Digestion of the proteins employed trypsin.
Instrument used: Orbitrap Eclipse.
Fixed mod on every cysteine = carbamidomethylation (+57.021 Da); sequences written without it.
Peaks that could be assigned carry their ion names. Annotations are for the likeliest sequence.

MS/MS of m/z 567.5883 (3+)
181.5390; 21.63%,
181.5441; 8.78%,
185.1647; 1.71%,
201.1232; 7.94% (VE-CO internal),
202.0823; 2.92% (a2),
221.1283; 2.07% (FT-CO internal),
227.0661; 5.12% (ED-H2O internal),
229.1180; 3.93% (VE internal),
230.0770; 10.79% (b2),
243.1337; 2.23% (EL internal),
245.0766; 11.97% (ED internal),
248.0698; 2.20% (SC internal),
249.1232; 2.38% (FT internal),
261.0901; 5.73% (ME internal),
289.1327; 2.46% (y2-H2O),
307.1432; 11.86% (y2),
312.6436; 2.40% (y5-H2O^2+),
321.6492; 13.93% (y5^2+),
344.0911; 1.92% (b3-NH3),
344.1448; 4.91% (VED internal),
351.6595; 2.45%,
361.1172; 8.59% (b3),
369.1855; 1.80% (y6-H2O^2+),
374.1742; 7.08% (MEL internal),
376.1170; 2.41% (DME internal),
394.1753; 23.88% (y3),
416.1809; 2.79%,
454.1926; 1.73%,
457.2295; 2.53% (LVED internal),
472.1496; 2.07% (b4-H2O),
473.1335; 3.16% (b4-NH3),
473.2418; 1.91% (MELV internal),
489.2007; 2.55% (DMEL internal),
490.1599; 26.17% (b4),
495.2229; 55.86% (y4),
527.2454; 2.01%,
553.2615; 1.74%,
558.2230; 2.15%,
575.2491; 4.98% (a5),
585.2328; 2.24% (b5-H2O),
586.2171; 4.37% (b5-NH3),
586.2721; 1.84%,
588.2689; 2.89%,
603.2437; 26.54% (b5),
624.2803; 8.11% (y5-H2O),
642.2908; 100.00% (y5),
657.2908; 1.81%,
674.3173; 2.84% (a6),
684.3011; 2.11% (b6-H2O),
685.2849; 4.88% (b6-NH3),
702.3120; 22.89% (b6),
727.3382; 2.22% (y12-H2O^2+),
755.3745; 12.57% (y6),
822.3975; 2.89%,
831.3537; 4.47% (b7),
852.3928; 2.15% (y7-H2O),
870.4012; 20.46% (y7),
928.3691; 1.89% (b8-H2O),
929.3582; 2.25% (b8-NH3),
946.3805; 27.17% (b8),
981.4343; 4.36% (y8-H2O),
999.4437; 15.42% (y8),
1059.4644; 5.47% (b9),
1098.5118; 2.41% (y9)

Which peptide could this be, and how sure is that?
1. NDMELVEDIFTSCK - 0.99

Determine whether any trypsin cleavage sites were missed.
No, none.

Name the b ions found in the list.
b2, b3, b4, b5, b6, b7, b8 and b9.

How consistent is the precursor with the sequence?
The calculated m/z is 567.5884, so the error is -0.1 ppm.

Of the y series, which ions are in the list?
y2, y3, y4, y5, y6, y7, y8 and y9.